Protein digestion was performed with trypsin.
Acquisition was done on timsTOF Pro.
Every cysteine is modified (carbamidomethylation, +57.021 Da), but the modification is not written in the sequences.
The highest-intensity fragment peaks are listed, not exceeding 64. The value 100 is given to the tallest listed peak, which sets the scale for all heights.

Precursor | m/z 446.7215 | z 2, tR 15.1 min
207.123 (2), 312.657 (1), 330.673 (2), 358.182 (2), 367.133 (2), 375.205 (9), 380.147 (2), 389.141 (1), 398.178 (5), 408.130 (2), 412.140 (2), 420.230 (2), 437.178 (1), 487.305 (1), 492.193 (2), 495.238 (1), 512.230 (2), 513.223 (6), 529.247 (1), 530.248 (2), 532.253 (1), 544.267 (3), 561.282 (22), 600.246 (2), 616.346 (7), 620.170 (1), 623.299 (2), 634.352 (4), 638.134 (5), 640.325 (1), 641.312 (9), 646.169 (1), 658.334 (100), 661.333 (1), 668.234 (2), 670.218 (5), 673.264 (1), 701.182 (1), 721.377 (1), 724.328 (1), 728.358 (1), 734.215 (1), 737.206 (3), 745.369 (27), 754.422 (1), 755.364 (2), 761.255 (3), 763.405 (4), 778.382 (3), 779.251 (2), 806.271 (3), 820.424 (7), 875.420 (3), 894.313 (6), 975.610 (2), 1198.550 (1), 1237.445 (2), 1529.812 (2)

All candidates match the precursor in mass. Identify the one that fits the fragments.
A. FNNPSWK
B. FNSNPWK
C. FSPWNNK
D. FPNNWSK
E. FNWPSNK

Choose C, FSPWNNK.

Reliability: secure, 99%
Peaks accounted for:
375.21 → y3
561.28 → y4
641.31 → y5-NH3
658.33 → y5
745.37 → y6